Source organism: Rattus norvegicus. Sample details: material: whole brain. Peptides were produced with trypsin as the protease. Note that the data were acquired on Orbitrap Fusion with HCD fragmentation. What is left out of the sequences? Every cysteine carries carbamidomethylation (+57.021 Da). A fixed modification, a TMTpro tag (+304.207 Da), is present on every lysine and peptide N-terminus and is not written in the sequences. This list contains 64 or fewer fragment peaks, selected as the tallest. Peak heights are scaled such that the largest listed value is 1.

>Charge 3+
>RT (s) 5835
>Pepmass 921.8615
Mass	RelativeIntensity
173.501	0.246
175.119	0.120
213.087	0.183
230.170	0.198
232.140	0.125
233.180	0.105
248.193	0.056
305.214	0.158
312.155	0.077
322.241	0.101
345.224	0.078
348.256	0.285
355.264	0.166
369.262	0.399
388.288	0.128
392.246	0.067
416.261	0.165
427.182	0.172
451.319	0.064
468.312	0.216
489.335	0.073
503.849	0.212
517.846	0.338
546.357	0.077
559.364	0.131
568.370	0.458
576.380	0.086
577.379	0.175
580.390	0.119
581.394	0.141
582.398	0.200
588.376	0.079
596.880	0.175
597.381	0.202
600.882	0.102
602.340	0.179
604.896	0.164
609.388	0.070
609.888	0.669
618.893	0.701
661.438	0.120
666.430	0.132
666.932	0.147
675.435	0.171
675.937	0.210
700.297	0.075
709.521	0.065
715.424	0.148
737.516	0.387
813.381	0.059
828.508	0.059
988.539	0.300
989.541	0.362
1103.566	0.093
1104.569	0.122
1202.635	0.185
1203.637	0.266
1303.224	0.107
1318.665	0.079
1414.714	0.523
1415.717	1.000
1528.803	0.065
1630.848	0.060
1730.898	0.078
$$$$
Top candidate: KPTVTTIPDVDCLLWAIGR - 0.99
Calculated monoisotopic mass: 2762.5650 Da | Mass error: -0.8 ppm | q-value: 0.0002 | Protein: Glutathione reductase (Gsr, P70619) | Residues: 219-237 | Order not shown by the fragments: P2-T3, P8-D9
Fragment annotation: {"y1 +R": 175.119, "y2 +G": 232.140, "y3 +I": 345.224, "y4 +A": 416.261, "y5 +W": 602.340, "y6 +L": 715.424, "y7 +L": 828.508, "y8 +C": 988.539, "y9 +D": 1103.566, "y10 +V": 1202.635, "y12 +PD": 1414.714, "b1 +K": 737.516, "b1++": 369.262, "b3++ +PT": 468.312, "b4++ +V": 517.846, "b5++ +T": 568.370, "b6++ +T": 618.893, "b7++ +I": 675.435, "b5-H2O++": 559.364, "b6-H2O++": 609.888, "b7-H2O++": 666.430, "a1": 709.521, "int(PD)": 213.087, "int(PDV)": 312.155, "int(PDVD)": 427.182, "int(PDVDCL)": 700.297, "cleaved tag": 305.214, "b7-H2O++ isotope": 666.932, "b7++ isotope": 675.937, "y8 isotope": 989.541, "y9 isotope": 1104.569, "y10 isotope": 1203.637}